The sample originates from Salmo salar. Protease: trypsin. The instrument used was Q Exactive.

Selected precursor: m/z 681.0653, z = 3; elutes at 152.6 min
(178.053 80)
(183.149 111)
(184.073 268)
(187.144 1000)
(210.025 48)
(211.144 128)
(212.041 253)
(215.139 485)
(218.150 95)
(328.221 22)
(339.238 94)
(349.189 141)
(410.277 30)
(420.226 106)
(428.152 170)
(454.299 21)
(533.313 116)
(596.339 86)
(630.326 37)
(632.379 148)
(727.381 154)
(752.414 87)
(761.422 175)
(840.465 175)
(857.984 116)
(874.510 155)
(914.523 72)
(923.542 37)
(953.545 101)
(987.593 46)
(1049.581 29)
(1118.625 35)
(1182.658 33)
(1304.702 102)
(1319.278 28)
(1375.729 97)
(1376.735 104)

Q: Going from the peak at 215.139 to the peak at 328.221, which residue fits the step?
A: The observed gap, 113.082, agrees with the residue mass of leucine or isoleucine (L/I), 113.084.

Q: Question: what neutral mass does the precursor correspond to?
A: 2040.174 Da [(m/z − 1.00728) × 3].

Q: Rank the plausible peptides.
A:
  TIIPLKAGEMLLEVLAMAK, probability 99%

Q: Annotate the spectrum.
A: 218.150 = y2 | 349.189 = y3 | 420.226 = y4 | 533.313 = y5 | 632.379 = y6 | 761.422 = y7 | 874.510 = y8 | 987.593 = y9 | 1118.625 = y10 | 1304.702 = y12 | 1375.729 = y13 | 752.414 = y14 2+ | 215.139 = b2 | 328.221 = b3 | 923.542 = b9 | 187.144 = a2 | 183.149 = internal IP-CO | 211.144 = internal IP | 339.238 = internal PLK | 410.277 = internal PLKA | 596.339 = internal PLKAGE | 1376.735 = y13 iso1

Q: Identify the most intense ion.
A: The peak at m/z 187.144 is a2: the first 2 residues (TI), charge 1+, minus CO.

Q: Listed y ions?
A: y2, y3, y4, y5, y6, y7, y8, y9, y10, y12, y13 and y14.

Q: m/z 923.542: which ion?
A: The peak at m/z 923.542 is b9: the first 9 residues (TIIPLKAGE), charge 1+.

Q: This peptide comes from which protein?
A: Venom factor isoform X1 (LOC106592053, A0ABM3DZ83), residues 1001 to 1019.